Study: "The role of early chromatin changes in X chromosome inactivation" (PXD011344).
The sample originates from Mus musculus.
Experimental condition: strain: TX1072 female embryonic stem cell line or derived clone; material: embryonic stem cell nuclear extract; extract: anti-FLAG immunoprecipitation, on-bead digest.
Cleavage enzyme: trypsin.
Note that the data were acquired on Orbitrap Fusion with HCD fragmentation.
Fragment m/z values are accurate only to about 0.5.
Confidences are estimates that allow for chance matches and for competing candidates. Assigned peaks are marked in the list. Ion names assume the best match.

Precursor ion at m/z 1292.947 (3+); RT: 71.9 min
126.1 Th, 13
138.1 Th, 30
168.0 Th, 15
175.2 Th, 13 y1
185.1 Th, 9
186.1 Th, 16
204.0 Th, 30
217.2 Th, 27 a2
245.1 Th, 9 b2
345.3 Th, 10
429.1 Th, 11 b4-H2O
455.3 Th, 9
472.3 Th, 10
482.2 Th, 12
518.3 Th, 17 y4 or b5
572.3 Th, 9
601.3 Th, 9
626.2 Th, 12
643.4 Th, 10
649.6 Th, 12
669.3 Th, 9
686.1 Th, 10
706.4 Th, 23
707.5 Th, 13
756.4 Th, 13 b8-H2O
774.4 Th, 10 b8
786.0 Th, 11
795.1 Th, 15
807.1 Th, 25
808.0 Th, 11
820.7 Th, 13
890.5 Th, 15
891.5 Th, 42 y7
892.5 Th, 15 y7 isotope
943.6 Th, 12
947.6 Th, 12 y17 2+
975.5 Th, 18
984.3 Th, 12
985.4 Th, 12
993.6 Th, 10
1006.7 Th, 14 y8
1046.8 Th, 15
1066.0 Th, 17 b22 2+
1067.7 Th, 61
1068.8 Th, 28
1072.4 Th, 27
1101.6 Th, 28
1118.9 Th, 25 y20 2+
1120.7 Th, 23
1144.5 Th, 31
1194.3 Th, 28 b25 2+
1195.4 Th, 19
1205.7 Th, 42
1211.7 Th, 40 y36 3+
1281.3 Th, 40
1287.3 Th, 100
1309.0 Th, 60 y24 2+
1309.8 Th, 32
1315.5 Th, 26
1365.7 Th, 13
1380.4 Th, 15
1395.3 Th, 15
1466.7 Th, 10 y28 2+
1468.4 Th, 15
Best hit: MLTTAGQAAVGSGDAHGDRSVFADAQLGNADIEMTLER isolated at M+1
Certainty: 25%